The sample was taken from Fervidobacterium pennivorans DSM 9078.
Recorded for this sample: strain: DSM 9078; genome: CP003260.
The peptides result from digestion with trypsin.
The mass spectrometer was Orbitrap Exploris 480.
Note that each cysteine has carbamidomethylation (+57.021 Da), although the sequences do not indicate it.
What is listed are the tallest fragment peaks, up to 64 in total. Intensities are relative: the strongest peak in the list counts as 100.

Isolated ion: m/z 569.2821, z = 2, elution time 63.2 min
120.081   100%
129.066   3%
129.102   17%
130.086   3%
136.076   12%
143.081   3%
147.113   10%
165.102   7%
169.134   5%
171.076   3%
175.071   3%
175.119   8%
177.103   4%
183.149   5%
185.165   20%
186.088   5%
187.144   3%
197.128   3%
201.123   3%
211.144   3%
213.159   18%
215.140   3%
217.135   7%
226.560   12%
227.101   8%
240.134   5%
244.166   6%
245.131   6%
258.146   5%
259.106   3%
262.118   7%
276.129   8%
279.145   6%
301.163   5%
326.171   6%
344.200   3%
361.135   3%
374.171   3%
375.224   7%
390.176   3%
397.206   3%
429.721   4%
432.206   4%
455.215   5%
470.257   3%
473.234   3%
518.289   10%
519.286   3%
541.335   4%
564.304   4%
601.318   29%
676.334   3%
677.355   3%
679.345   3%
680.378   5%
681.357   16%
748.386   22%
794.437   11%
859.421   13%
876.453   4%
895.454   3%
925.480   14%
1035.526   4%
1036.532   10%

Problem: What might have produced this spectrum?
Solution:
#1 GGFQFPEVEK	0.99

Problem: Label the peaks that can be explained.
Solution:
120.08,imm F
129.10,y1-18
130.09,y1-17
147.11,y1
227.10,int PE
258.15,y2-18
262.12,b3
301.16,y5^2
326.17,int PEV
374.17,int FPE
375.22,y3
390.18,b4
429.72,y7-18^2
455.22,int PEVE
601.32,y5
748.39,y6
859.42,y7-17
876.45,y7

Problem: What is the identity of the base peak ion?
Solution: What appears at m/z 120.081 is imm F, namely the immonium ion of phenylalanine.

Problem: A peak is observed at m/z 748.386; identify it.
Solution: It is y6 at m/z 748.386: the last 6 residues (FPEVEK), charge 1+.